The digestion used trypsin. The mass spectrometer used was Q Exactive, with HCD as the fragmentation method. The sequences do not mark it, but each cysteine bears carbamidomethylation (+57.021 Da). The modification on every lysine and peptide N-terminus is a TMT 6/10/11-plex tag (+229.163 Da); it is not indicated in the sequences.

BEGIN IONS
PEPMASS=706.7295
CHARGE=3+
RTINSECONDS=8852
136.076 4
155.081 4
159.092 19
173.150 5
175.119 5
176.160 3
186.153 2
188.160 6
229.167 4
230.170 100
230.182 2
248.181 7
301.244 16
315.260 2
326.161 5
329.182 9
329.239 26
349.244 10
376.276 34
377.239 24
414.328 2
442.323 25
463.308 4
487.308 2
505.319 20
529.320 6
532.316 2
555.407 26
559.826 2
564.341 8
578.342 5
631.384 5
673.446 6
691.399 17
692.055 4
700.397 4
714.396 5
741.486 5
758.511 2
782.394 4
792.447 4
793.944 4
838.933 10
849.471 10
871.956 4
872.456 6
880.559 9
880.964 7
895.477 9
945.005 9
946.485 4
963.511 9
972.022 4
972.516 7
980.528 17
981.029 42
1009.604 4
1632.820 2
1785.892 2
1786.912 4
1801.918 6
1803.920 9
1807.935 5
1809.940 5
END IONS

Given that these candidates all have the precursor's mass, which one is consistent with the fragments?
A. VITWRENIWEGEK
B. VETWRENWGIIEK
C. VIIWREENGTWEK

Answer: C
b and y ions with a match: 8 for A, 5 for B and 16 for C.

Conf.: very strong
Fragment ions: 159.092 [immonium W], 230.170 [tag ion], 301.244 [a1], 329.239 [b1], 376.276 [y1], 414.328 [a2], 442.323 [b2], 487.308 [y2-H2O], 505.319 [y2], 555.407 [b3], 578.342 [b7++], 691.399 [y3], 714.396 [b10++], 741.486 [b4], 782.394 [y10++], 792.447 [y4], 838.933 [y11++], 849.471 [y5], 871.956 [b12++], 872.456 [b12++ iso1], 880.559 [b5-NH3], 895.477 [y12++], 946.485 [y6-NH3], 963.511 [y6], 1009.604 [b6-NH3]